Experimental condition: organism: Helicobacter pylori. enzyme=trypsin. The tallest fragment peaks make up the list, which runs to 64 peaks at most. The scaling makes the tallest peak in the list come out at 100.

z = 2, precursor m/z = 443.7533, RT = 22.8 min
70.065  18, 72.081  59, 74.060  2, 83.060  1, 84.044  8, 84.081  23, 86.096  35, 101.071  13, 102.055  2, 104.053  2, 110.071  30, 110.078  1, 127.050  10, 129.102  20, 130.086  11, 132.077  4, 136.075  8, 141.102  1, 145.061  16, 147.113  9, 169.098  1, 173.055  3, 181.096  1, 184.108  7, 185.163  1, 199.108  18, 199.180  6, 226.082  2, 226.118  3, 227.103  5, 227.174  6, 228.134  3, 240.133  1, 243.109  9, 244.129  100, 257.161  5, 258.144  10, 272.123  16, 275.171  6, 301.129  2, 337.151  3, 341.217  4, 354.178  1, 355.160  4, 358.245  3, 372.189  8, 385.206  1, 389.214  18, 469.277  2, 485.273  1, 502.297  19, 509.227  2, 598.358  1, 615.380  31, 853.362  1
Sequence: [+57.0215]-DVIINQK (40%); else [+57.0215]-DVILNQK (40%)
Neutral mass: 885.492 Da
Ion assignments (top candidate):
72.081 immonium V
84.044 immonium Q-17
84.081 immonium K-17
86.096 immonium L/I
101.071 immonium Q
129.102 y1-18
130.086 y1-17
145.061 a1
147.113 y1
173.055 b1
199.180 int II-28
227.174 int II
228.134 int IN
243.109 int NQ
244.129 a2
257.161 y2-18
258.144 y2-17
272.123 b2
275.171 y2
341.217 int IIN
372.189 y3-17
385.206 b3
389.214 y3
469.277 int IINQ
485.273 y4-17
502.297 y4
598.358 y5-17
615.380 y5